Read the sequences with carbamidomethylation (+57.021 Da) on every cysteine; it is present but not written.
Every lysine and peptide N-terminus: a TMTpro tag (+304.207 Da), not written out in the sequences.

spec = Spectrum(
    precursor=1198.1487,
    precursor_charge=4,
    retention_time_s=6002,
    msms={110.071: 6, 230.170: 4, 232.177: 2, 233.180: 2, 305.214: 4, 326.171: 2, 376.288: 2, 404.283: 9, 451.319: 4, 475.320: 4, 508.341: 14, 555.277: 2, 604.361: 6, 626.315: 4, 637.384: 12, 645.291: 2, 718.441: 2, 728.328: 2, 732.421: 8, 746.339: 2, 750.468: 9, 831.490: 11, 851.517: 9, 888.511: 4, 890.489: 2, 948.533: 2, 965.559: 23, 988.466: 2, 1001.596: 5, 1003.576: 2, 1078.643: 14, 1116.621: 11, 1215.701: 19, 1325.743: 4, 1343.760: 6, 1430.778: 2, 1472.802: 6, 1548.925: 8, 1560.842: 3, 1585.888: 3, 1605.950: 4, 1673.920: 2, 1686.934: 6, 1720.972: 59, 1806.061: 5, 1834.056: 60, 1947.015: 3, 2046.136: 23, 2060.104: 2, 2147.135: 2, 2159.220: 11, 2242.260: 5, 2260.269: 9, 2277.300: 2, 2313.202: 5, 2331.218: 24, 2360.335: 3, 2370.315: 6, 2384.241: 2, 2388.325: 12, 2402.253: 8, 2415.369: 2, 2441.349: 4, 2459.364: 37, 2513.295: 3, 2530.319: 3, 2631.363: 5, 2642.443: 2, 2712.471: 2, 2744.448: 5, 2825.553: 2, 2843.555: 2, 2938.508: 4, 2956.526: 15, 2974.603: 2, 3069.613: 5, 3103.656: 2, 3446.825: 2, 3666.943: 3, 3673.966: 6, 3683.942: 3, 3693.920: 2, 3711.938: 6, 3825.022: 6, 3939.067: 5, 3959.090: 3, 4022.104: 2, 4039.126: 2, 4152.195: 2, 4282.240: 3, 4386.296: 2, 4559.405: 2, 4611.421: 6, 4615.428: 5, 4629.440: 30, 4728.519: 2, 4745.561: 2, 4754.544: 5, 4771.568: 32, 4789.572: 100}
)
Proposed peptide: VAEQVGIDKGDIPDLTQAPSSLMETLEQHLNTLEGK
Chance of being right: 0.99
Mods: only the fixed ones
Molecular formula: C190[13C]21H349N47[15N]6O69S
Calculated monoisotopic mass: 4788.5677 Da
Precursor error: -0.4 ppm
Matched intensity: 86%
Bond coverage: 33 of 35
Source protein: Synaptosome associated protein 91 (Snap91, A0ABK0L3L7)
Residues: 253-288
Protein's organism: Rattus norvegicus
Neutral mass: 4788.566 Da
Order taken from the database: P13-D14, P19-S20
Peak identities:
- 451.32: y(1)
- 508.34: y(2)
- 637.38: y(3)
- 750.47: y(4)
- 851.52: y(5)
- 965.56: y(6)
- 1078.64: y(7)
- 1215.70: y(8)
- 1343.76: y(9)
- 1472.80: y(10)
- 1585.89: y(11)
- 1686.93: y(12)
- 1947.02: y(14)
- 2060.10: y(15)
- 2147.14: y(16)
- 2331.22: y(18)
- 2402.25: y(19)
- 2530.32: y(20)
- 2631.36: y(21)
- 2744.45: y(22)
- 2956.53: y(24)
- 3069.61: y(25)
- 3673.97: y(28)
- 3959.09: y(31)
- 4386.30: y(35)
- 404.28: b(1)
- 475.32: b(2)
- 604.36: b(3)
- 732.42: b(4)
- 831.49: b(5)
- 888.51: b(6)
- 1001.60: b(7)
- 1116.62: b(8)
- 1548.93: b(9)
- 1605.95: b(10)
- 1720.97: b(11)
- 1834.06: b(12)
- 2046.14: b(14)
- 2159.22: b(15)
- 2260.27: b(16)
- 2388.33: b(17)
- 2459.36: b(18)
- 2843.56: b(22)
- 2974.60: b(23)
- 3103.66: b(24)
- 3446.83: b(27)
- 3711.94: b(29)
- 3825.02: b(30)
- 3939.07: b(31)
- 4282.24: b(34)
- 948.53: y(6)-NH3
- 1325.74: y(9)-H2O
- 2313.20: y(18)-H2O
- 2384.24: y(19)-H2O
- 2513.30: y(20)-NH3
- 2938.51: y(24)-H2O
- 2242.26: b(16)-H2O
- 2370.32: b(17)-H2O
- 2441.35: b(18)-H2O
- 2712.47: b(21)-H2O
- 2825.55: b(22)-H2O
- 3693.92: b(29)-H2O
- 4022.10: b(32)-H2O
- 376.29: a(1)
- 1806.06: a(12)
- 2360.34: a(17)
- 3683.94: a(29)
- 4789.57: precursor
- 326.17: internal-DIP
- 555.28: internal-PDLTQ
- 626.32: internal-PDLTQA
- 645.29: internal-PSSLME
- 718.44: internal-GIDK
- 110.07: imm(H)
- 305.21: cleaved tag

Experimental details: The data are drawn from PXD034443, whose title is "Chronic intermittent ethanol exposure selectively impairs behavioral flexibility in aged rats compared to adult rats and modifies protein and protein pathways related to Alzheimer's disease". The biological source of the sample is Rattus norvegicus. Recorded for this sample: material: hippocampus; time: aged (70 weeks old at start); tmt mix: ethanol gavage and water gavage rats; fraction: 6. Cleaved with trypsin. Recorded on Q Exactive HF.